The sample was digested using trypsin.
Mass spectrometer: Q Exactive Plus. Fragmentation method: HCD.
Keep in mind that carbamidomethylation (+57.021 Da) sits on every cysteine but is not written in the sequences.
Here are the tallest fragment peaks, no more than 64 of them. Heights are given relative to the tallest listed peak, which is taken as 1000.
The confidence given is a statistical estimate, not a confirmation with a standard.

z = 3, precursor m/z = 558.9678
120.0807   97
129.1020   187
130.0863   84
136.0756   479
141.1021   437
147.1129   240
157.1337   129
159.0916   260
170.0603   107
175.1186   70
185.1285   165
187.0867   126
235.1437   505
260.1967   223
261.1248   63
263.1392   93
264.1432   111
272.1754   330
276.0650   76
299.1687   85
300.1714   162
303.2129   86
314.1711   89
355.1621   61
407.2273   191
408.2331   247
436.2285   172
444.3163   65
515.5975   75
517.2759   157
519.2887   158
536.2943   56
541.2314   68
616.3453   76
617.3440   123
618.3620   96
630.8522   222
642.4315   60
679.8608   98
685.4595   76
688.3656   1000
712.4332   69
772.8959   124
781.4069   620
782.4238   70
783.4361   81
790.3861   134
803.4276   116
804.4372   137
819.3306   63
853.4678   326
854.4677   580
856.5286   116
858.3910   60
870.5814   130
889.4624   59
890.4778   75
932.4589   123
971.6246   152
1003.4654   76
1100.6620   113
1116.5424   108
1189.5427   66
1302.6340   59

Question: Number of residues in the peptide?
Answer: The peptide is 14 residues long.

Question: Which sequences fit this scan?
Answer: LWDCETGKQLALLK, very strong, 99%

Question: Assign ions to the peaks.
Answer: 129.1020: y(1)-H2O | 130.0863: y(1)-NH3 | 147.1129: y(1) | 159.0916: immonium W | 260.1967: y(2) | 272.1754: a(2) | 300.1714: b(2) | 444.3163: y(4) | 630.8522: y(11)^2 | 685.4595: y(6) | 688.3656: y(12)^2 | 772.8959: y(13)-NH3^2 | 781.4069: y(13)^2 | 870.5814: y(8) | 971.6246: y(9) | 1100.6620: y(10)